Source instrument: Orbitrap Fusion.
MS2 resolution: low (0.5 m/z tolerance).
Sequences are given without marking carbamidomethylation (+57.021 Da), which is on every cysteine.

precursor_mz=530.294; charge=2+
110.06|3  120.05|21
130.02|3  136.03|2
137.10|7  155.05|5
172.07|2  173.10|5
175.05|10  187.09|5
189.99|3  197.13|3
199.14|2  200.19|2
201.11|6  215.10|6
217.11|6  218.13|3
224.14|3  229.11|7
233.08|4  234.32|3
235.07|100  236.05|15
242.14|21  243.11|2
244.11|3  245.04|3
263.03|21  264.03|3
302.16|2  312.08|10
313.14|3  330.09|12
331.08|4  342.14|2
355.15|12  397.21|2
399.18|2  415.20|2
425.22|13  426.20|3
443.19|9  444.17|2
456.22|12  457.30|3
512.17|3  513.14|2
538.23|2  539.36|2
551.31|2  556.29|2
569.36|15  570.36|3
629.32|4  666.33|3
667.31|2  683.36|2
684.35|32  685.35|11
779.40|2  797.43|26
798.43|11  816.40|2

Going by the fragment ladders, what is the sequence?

The precursor m/z of 530.294 at charge 2+ translates to a neutral mass of 1058.573 Da.

Series: y; read from: C-terminus; start: water plus a proton (19.018):
y? 155.05: +136.03 = a gap of unknown composition
y? 242.14: +87.09 = S
y? 355.15: +113.01 = L/I
y? 456.22: +101.07 = T
y? 569.36: +113.14 = L/I
y? 684.35: +114.99 = D
y? 797.43: +113.08 = L/I
Last y ion to whole peptide (MH+): 262.15 = a gap that may be D + F, or D + M(+15.99), or M + M, or V + Y (this step gives no order)

These steps get as far as [262.15 Da]LDLTLS[136.03 Da], leaving the gaps open. L is written for L/I.

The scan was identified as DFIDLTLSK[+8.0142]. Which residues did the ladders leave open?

DF accounts for the 262.15 gap (calc. 262.095).
K[+8.0142] accounts for the 136.03 gap (calc. 136.109).
The peptide's calculated mass is 1058.574 Da.

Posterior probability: 99%
Peaks accounted for:
* 120.05 = F immonium
* 137.10 = y_1-H2O
* 155.05 = y_1
* 224.14 = y_2-H2O
* 235.07 = a_2
* 242.14 = y_2
* 263.03 = b_2
* 355.15 = y_3
* 399.18 = y_7^2
* 456.22 = y_4
* 457.30 = y_4 13C
* 551.31 = y_5-H2O
* 569.36 = y_5
* 570.36 = y_5 13C
* 666.33 = y_6-H2O
* 684.35 = y_6
* 685.35 = y_6 13C
* 779.40 = y_7-H2O
* 797.43 = y_7
* 798.43 = y_7 13C